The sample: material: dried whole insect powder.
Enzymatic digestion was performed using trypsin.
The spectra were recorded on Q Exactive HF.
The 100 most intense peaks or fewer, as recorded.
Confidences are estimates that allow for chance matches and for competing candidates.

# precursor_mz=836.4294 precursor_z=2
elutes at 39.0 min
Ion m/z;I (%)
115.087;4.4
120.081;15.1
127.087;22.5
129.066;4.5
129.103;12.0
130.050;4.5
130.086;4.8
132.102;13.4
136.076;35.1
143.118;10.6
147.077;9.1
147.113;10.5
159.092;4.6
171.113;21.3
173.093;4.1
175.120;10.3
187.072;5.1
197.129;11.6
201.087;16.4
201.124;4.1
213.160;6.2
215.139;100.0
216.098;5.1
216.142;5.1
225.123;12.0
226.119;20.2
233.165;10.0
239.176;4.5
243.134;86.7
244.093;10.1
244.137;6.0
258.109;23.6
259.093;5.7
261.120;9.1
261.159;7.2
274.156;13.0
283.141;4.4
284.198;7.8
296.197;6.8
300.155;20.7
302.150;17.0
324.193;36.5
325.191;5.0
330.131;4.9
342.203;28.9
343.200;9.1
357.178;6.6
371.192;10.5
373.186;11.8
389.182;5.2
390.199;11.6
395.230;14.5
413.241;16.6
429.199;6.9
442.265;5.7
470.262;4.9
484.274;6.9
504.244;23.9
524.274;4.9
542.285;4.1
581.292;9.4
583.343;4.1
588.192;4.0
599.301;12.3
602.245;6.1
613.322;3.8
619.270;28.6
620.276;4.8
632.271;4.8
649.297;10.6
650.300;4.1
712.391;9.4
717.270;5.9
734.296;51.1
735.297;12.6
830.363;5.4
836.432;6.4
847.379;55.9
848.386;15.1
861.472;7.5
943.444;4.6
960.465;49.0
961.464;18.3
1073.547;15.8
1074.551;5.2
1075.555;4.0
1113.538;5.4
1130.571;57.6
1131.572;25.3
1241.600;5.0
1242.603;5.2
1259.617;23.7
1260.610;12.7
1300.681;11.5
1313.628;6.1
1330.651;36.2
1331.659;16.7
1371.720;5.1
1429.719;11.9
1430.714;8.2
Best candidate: EIVAEGLLIDDNNEK, high
PTMs: none
Molecular formula: C71H118N18O28
Precursor error: +4.8 ppm
Protein match: Apolipophorins (Q9U943)
Assigned peaks:
y1	147.113
y3	390.199
y4	504.244
y5	619.270
y6	734.296
y7	847.379
y8	960.465
y9	1073.547
y10	1130.571
y11	1259.617
y12	1330.651
y13	1429.719
b2	243.134
b3	342.203
b4	413.241
b5	542.285
b6	599.301
b7	712.391
y1-H2O	129.103
y1-NH3	130.086
y5-NH3	602.245
y6-NH3	717.270
y8-NH3	943.444
y10-NH3	1113.538
y11-H2O	1241.600
y12-NH3	1313.628
b2-H2O	225.123
b3-H2O	324.193
b4-H2O	395.230
b5-H2O	524.274
b6-H2O	581.292
a2	215.139
prec++	836.432
int(VA-CO)	143.118
int(VA)	171.113
int(AE-CO)	173.093
int(EG)	187.072
int(AE)	201.087
int(IV)	213.160
int(NE-CO)	216.098
int(NE)	244.093
int(AEG)	258.109
int(IVA)	284.198
int(VAE)	300.155
int(VAEG)	357.178
int(AEGL)	371.192
a2 13C	216.142
b2 13C	244.137
y5 13C	620.276
y6 13C	735.297
y7 13C	848.386
y8 13C	961.464
y9 13C	1074.551
y9 13C2	1075.555
y10 13C	1131.572
y11-H2O 13C	1242.603
y11 13C	1260.610
y12 13C	1331.659
y13 13C	1430.714